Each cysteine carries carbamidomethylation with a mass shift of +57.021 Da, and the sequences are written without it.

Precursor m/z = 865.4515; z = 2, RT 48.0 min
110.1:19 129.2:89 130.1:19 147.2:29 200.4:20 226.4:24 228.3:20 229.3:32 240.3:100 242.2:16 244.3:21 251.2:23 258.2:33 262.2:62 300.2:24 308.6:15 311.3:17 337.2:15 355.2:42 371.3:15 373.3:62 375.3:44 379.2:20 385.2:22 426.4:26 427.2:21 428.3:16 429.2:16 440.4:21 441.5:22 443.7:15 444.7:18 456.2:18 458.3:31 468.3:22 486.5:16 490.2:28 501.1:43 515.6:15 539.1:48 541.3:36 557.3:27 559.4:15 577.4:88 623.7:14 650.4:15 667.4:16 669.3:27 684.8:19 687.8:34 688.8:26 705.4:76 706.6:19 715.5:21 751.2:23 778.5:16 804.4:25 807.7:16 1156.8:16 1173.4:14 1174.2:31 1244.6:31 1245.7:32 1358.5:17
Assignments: 129.2 (y1-H2O); 147.2 (y1); 244.3 (y2-H2O); 258.2 (b2); 262.2 (y2); 355.2 (b3-H2O); 373.3 (b3); 375.3 (y3); 458.3 (a4); 468.3 (b4-H2O); 490.2 (y4); 557.3 (b5); 559.4 (y5-H2O); 577.4 (y5); 667.4 (b6-H2O); 705.4 (y6); 804.4 (y7); 1244.6 (y11)
Shortlist:
#1 EKDLAQLQVQSDLDK (confident)
Formula: C73H124N20O28
Precursor error: -0.5 ppm
Intensity explained: 41%
Protein match: Rootletin (Crocc, Q8CJ40)
Organism: Mus musculus
Stretches of unproven order: E1-K2, Q6-Q8

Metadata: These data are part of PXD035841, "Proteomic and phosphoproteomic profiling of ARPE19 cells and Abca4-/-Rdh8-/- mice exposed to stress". The study covers Homo sapiens and Mus musculus. Retinas lysed in urea buffer, FASP trypsin digestion, C18 desalting; TiO2 phosphopeptide enrichment for phospho runs. Nano-LC on 50 cm PepMap C18, Orbitrap Fusion Lumos, data-dependent stepped HCD, label-free quantification. Sample details: genotype: Abca4-/-Rdh8-/- double knockout; material: retina. enzyme=trypsin. Instrument: Orbitrap Fusion Lumos; fragmentation: HCD. The fragment scans are low resolution (about ±0.5 m/z).